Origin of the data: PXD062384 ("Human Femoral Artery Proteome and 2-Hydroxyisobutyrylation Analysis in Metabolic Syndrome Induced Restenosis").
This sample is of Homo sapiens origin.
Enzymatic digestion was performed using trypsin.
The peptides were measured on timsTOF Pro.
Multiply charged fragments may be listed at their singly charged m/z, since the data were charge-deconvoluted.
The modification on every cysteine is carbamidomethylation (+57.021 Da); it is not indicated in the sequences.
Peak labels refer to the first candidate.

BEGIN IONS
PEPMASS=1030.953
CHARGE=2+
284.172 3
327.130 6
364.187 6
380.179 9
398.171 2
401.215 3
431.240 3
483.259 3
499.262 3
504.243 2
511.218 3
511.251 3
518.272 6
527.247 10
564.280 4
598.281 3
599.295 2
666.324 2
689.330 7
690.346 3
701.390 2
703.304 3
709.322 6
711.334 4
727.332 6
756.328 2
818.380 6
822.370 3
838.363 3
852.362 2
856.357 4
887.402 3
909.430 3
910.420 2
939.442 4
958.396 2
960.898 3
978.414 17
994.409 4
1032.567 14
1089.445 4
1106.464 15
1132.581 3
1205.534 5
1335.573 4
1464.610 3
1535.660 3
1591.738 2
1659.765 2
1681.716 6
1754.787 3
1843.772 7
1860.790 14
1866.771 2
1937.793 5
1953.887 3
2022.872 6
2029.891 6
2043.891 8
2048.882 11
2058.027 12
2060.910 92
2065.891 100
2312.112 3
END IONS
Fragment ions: no assignments
Likeliest peptide: unknown
Measured neutral mass: 2059.891 Da